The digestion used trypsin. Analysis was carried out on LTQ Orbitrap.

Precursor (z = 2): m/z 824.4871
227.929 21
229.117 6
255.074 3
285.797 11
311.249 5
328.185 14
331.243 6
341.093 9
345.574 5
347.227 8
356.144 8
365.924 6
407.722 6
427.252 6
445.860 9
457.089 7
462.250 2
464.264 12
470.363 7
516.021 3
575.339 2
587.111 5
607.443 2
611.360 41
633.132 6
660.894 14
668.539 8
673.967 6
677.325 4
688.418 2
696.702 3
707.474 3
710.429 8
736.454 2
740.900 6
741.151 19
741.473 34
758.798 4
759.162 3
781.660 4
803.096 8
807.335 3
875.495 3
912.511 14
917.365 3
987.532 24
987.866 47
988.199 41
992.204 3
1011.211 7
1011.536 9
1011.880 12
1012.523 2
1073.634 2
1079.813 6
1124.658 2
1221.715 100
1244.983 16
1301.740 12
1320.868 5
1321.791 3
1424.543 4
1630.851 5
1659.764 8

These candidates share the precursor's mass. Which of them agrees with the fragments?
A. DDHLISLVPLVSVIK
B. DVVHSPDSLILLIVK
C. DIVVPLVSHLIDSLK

DIVVPLVSHLIDSLK, listed as C. Match counts for b and y ions: 0 for A, 0 for B and 16 for C.

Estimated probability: 0.99
Peaks accounted for: 229.117 b2, 328.185 b3, 347.227 y3, 427.252 b4, 462.250 y4, 575.339 y5, 611.360 y11++, 660.894 y12++, 688.418 y6, 710.429 y13++, 736.454 b7, 912.511 y8, 1073.634 b10, 1124.658 y10, 1221.715 y11, 1301.740 b12